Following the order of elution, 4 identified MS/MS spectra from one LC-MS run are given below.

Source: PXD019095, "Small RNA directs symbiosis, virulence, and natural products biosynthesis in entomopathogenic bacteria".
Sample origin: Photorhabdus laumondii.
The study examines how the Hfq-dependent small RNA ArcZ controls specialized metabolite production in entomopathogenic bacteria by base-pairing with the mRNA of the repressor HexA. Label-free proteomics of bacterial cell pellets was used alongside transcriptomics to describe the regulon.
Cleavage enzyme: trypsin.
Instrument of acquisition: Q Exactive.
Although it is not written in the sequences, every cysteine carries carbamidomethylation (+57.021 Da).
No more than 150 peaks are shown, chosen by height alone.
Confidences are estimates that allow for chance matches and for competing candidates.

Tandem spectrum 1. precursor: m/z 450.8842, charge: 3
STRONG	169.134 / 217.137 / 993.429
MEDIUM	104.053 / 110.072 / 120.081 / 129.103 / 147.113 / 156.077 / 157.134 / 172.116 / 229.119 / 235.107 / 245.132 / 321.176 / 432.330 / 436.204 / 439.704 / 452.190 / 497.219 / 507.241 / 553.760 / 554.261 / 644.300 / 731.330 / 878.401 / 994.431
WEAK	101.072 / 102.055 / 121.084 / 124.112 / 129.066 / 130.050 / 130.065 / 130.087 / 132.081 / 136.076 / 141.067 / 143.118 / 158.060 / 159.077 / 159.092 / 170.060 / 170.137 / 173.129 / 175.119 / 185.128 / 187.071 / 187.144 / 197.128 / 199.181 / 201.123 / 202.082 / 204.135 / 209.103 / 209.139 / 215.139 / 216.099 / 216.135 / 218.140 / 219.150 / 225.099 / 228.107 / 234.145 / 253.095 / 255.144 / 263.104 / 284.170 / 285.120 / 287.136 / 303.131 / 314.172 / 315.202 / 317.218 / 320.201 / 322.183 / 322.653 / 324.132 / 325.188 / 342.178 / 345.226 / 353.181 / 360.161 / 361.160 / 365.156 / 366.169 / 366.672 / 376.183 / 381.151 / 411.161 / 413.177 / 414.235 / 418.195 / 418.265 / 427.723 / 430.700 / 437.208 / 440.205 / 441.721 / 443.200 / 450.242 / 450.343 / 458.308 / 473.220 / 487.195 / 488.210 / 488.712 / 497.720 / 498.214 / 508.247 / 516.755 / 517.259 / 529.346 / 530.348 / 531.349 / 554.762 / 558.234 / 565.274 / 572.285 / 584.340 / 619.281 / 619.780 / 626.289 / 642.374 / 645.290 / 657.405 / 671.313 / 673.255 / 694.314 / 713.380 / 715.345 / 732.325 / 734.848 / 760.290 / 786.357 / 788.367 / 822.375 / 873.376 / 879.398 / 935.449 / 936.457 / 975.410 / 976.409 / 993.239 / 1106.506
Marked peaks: 147.113 [y1] | 234.145 [y2] | 321.176 [y3] | 436.204 [y4] | 507.241 [y5] | 644.300 [y6] | 322.653 [y6^2+] | 731.330 [y7] | 366.169 [y7^2+] | 878.401 [y8] | 439.704 [y8^2+] | 993.429 [y9] | 497.219 [y9^2+] | 1106.506 [y10] | 553.760 [y10^2+] | 619.281 [y11^2+] | 245.132 [b2] | 129.103 [y1-H2O] | 130.087 [y1-NH3] | 216.135 [y2-H2O] | 418.195 [y4-H2O] | 626.289 [y6-H2O] | 430.700 [y8-H2O^2+] | 975.410 [y9-H2O] | 488.210 [y9-H2O^2+] | 217.137 [a2] | 159.077 [internal-AN[+0.9840]-CO] | 187.071 [internal-AN[+0.9840]] | 201.123 [internal-ID-CO] | 209.103 [internal-HA] | 225.099 [internal-SH] | 229.119 [internal-ID] | 235.107 [internal-FS] | 263.104 [internal-DF] | 324.132 [internal-HAN[+0.9840]] | 360.161 [internal-MID] | 376.183 [internal-IDF] | 411.161 [internal-SHAN[+0.9840]] | 443.200 [internal-FSHA] | 487.195 [internal-DFSH] | 104.053 [immonium M] | 110.072 [immonium H] | 120.081 [immonium F] | 121.084 [immonium F 13C] | 218.140 [a2 13C] | 322.183 [y3 13C] | 361.160 [internal-MID 13C] | 366.672 [y7^2+ 13C] | 437.208 [y4 13C] | 440.205 [y8^2+ 13C] | 488.712 [y9-H2O^2+ 13C] | 497.720 [y9^2+ 13C] | 498.214 [y9^2+ 13C2] | 508.247 [y5 13C] | 554.261 [y10^2+ 13C] | 554.762 [y10^2+ 13C2] | 619.780 [y11^2+ 13C] | 732.325 [y7 13C] | 879.398 [y8 13C] | 976.409 [y9-H2O 13C] | 994.431 [y9 13C]
Best match: IMIDFSHAN[+0.9840]SSK (confidence 0.99)
Explained intensity: 62% | Bond coverage: 11 of 11

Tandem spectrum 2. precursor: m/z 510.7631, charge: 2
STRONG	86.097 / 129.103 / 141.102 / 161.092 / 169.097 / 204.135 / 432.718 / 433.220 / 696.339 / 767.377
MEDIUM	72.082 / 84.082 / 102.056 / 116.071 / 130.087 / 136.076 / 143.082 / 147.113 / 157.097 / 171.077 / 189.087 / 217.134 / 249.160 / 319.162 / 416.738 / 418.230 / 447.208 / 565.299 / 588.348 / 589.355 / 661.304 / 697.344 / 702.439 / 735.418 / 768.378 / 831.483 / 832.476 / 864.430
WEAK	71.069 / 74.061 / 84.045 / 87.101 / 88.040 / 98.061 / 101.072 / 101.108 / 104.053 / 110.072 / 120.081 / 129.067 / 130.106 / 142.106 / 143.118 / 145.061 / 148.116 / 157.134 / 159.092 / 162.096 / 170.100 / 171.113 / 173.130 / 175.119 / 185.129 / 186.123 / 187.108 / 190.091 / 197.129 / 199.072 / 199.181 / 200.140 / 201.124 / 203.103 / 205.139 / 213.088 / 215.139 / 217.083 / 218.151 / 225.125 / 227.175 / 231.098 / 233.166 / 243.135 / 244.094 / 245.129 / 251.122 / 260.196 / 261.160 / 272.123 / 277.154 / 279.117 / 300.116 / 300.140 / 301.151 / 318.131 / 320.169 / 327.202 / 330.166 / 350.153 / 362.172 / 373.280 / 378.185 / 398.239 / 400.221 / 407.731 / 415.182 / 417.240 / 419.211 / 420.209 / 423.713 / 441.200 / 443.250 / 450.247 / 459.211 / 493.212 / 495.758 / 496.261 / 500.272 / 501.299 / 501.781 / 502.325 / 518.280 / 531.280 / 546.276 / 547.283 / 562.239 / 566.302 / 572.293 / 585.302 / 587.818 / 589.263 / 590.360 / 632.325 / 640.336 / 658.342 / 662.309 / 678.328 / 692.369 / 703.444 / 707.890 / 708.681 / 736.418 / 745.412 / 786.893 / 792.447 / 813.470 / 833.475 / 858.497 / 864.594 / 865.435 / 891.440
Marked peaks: 147.113 [y1] | 204.135 [y2] | 319.162 [y3] | 418.230 [y4] | 565.299 [y5] | 696.339 [y6] | 767.377 [y7] | 864.430 [y8] | 432.718 [y8^2+] | 157.097 [b2] | 130.087 [y1-NH3] | 186.123 [y2-H2O] | 187.108 [y2-NH3] | 301.151 [y3-H2O] | 400.221 [y4-H2O] | 129.103 [a2] | 141.102 [internal-PA-CO] | 169.097 [internal-PA] | 197.129 [internal-VP] | 251.122 [internal-MF-CO] | 272.123 [internal-VN[+0.9840]G] | 279.117 [internal-MF] | 300.140 [internal-PAM] | 350.153 [internal-AMF] | 362.172 [internal-FVN[+0.9840]] | 378.185 [internal-MFV] | 447.208 [internal-PAMF] | 493.212 [internal-MFVN[+0.9840]] | 546.276 [internal-PAMFV] | 661.304 [internal-PAMFVN[+0.9840]] | 72.082 [immonium V] | 84.082 [immonium K-NH3] | 101.108 [immonium K] | 104.053 [immonium M] | 120.081 [immonium F] | 130.106 [a2 13C] | 142.106 [internal-PA-CO 13C] | 148.116 [y1 13C] | 170.100 [internal-PA 13C] | 205.139 [y2 13C] | 320.169 [y3 13C] | 433.220 [y8^2+ 13C] | 547.283 [internal-PAMFV 13C] | 566.302 [y5 13C] | 662.309 [internal-PAMFVN[+0.9840] 13C] | 697.344 [y6 13C] | 768.378 [y7 13C] | 865.435 [y8 13C]
Best match: GVPAMFVN[+0.9840]GK (confidence 0.99)
Explained intensity: 55% | Bond coverage: 8 of 9

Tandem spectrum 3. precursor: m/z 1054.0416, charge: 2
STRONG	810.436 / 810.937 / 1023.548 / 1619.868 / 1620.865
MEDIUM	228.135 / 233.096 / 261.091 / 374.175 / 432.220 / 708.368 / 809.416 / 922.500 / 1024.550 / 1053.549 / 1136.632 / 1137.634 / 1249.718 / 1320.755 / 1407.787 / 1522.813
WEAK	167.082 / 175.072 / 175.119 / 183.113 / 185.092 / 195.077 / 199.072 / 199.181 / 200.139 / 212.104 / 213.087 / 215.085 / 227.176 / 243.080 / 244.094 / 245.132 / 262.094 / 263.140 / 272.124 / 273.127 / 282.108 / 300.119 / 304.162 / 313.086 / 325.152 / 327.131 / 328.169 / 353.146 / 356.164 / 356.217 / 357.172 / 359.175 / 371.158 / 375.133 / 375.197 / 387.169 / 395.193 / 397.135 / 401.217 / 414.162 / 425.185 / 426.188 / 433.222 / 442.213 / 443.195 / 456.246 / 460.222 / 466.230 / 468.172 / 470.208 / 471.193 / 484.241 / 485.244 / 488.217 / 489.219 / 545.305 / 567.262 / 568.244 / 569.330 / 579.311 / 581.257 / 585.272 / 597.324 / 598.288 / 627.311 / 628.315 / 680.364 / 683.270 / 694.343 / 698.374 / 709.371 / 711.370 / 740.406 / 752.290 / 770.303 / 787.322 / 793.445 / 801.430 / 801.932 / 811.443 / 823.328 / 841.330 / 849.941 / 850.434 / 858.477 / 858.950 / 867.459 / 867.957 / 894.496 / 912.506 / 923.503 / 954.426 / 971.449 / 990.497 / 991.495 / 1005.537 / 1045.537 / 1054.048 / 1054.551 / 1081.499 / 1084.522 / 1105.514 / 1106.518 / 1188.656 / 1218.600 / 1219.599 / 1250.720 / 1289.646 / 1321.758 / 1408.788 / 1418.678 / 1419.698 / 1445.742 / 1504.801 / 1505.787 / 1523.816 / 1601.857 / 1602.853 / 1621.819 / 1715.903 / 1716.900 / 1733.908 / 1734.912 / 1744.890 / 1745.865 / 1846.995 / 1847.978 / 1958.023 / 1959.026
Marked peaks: 175.119 [y1] | 304.162 [y2] | 375.197 [y3] | 432.220 [y4] | 545.305 [y5] | 708.368 [y6] | 809.416 [y7] | 922.500 [y8] | 1023.548 [y9] | 1136.632 [y10] | 1249.718 [y11] | 1320.755 [y12] | 1407.787 [y13] | 1522.813 [y14] | 1619.868 [y15] | 810.436 [y15^2+] | 1733.908 [y16] | 867.459 [y16^2+] | 1846.995 [y17] | 261.091 [b2] | 374.175 [b3] | 488.217 [b4] | 585.272 [b5] | 787.322 [b7] | 971.449 [b9] | 1005.537 [y9-H2O] | 1504.801 [y14-H2O] | 1505.787 [y14-NH3] | 1601.857 [y15-H2O] | 801.430 [y15-H2O^2+] | 858.950 [y16-NH3^2+] | 243.080 [b2-H2O] | 356.164 [b3-H2O] | 470.208 [b4-H2O] | 471.193 [b4-NH3] | 567.262 [b5-H2O] | 568.244 [b5-NH3] | 683.270 [b6-NH3] | 770.303 [b7-NH3] | 954.426 [b9-NH3] | 233.096 [a2] | 460.222 [a4] | 1045.537 [precursor-NH3^2+] | 1054.048 [precursor^2+] | 185.092 [internal-PN[+0.9840]-CO] | 199.181 [internal-LL-CO] | 200.139 [internal-LN-CO] | 212.104 [internal-NP] | 213.087 [internal-PN[+0.9840]] | 227.176 [internal-LL] | 228.135 [internal-LN] | 245.132 [internal-ML] | 282.108 [internal-PN[+0.9840]S-H2O] | 300.119 [internal-PN[+0.9840]S] | 327.131 [internal-NPN[+0.9840]] | 359.175 [internal-MLN] | 371.158 [internal-PN[+0.9840]SA] | 414.162 [internal-NPN[+0.9840]S] | 484.241 [internal-PN[+0.9840]SAL] | 597.324 [internal-PN[+0.9840]SALL] | 262.094 [b2 13C] | 357.172 [b3-H2O 13C] | 433.222 [y4 13C] | 485.244 [internal-PN[+0.9840]SAL 13C] | 489.219 [b4 13C] | 709.371 [y6 13C] | 801.932 [y15-H2O^2+ 13C] | 810.937 [y15^2+ 13C] | 811.443 [y15^2+ 13C2] | 867.957 [y16^2+ 13C] | 923.503 [y8 13C] | 1024.550 [y9 13C] | 1054.551 [precursor^2+ 13C] | 1137.634 [y10 13C] | 1250.720 [y11 13C] | 1321.758 [y12 13C] | 1408.788 [y13 13C] | 1523.816 [y14 13C] | 1602.853 [y15-H2O 13C] | 1620.865 [y15 13C] | 1734.912 [y16 13C] | 1847.978 [y17 13C]
Best match: EMLNPN[+0.9840]SALLTLTYLGAER (confidence 0.99)
Explained intensity: 86% | Bond coverage: 17 of 18

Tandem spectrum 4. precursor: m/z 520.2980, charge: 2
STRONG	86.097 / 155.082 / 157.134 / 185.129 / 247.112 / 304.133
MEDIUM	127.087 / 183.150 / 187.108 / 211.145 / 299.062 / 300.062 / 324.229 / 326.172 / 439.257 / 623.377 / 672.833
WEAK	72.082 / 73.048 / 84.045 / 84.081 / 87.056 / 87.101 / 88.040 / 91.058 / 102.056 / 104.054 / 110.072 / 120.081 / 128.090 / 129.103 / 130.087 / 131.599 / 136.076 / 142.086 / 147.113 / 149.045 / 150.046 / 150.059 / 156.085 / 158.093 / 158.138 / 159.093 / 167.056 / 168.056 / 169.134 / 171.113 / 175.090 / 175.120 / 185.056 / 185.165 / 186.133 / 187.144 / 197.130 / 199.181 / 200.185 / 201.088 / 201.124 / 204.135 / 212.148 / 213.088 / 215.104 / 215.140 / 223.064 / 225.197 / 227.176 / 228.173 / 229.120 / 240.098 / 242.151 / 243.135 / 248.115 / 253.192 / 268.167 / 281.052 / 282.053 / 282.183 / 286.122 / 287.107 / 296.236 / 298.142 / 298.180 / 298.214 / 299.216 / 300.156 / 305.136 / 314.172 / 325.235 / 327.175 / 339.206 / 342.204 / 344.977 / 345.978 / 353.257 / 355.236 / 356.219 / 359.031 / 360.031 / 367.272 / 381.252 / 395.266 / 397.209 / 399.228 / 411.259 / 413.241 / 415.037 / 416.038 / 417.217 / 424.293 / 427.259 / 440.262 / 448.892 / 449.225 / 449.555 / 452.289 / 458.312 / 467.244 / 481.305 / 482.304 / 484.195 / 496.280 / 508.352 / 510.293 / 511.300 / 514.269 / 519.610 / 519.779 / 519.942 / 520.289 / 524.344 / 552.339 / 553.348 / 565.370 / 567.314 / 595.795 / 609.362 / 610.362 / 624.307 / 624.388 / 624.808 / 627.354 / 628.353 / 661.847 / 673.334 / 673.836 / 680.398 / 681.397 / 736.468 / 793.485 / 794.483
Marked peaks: 150.059 [y1] | 247.112 [y2] | 304.133 [y3] | 417.217 [y4] | 627.354 [y6] | 185.129 [b2] | 298.214 [b3] | 413.241 [b4] | 510.293 [b5] | 623.377 [b6] | 736.468 [b7] | 793.485 [b8] | 286.122 [y3-H2O] | 157.134 [a2] | 482.304 [a5] | 127.087 [internal-GP-CO] | 155.082 [internal-GP] | 171.113 [internal-IG] | 183.150 [internal-PL-CO] | 199.181 [internal-II-CO] | 201.124 [internal-ID-CO] | 211.145 [internal-PL] | 213.088 [internal-DP] | 227.176 [internal-II] | 229.120 [internal-ID] | 268.167 [internal-IGP] | 324.229 [internal-PLI] | 326.172 [internal-IDP] | 342.204 [internal-IID] | 381.252 [internal-PLIG] | 439.257 [internal-IIDP] | 86.097 [immonium L/I] | 88.040 [immonium D] | 104.054 [immonium M] | 87.101 [immonium L/I 13C] | 128.090 [internal-GP-CO 13C] | 156.085 [internal-GP 13C] | 158.138 [a2 13C] | 186.133 [b2 13C] | 200.185 [internal-II-CO 13C] | 212.148 [internal-PL 13C] | 248.115 [y2 13C] | 299.216 [b3 13C] | 305.136 [y3 13C] | 325.235 [internal-PLI 13C] | 327.175 [internal-IDP 13C] | 440.262 [internal-IIDP 13C] | 511.300 [b5 13C] | 624.388 [b6 13C] | 628.353 [y6 13C] | 794.483 [b8 13C]
Best match: AIIDPLIGPM (confidence 0.99)
Explained intensity: 68% | Bond coverage: 8 of 9